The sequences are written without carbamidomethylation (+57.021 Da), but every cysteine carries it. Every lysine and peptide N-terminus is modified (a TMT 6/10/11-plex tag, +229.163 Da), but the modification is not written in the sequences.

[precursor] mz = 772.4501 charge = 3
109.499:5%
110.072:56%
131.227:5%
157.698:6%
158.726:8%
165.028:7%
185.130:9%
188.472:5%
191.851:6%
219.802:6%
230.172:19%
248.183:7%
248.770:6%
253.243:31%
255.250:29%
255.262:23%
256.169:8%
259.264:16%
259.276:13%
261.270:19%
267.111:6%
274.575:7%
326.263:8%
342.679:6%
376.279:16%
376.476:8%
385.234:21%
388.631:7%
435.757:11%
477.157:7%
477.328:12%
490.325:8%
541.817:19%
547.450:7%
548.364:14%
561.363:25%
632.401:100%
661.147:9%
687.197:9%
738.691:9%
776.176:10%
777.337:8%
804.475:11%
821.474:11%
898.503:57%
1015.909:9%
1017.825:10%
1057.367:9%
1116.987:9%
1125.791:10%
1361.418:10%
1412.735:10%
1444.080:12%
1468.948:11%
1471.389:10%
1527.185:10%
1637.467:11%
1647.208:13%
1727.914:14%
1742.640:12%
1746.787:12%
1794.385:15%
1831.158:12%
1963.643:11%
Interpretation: IFAAHELAAIIDAAMATK, probability 0.99
PTMs: only the fixed ones; Elemental formula: C100[13C]8H177N23[15N]2O28S; Monoisotopic mass: 2314.3125 Da; Share of listed intensity explained: 41%; Bonds covered: 10 of 17; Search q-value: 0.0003; Source protein: Acyl-coenzyme A oxidase (MGAL_10B014494, A0A8B6F498); Neutral mass: 2314.328 Da
Ion assignments:
immonium H	110.072
intact tag	230.172
internal LAA	256.169
y1	376.279
b5++	385.234
y2	477.328
b2	490.325
b8++	541.817
y3	548.364
b3	561.363
b4	632.401
y6	821.474
b6	898.503

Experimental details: Material from Mytilus galloprovincialis was analysed. Experimental condition: material: oocytes; multiplexed conditions: seawater control, DMSO 1.5 M, ethylene glycol 1.5 M, each cryoprotectant with flash freezing or monitored slow freezing; fraction: 8. The digest was prepared with trypsin. The spectra were recorded on LTQ Orbitrap Elite.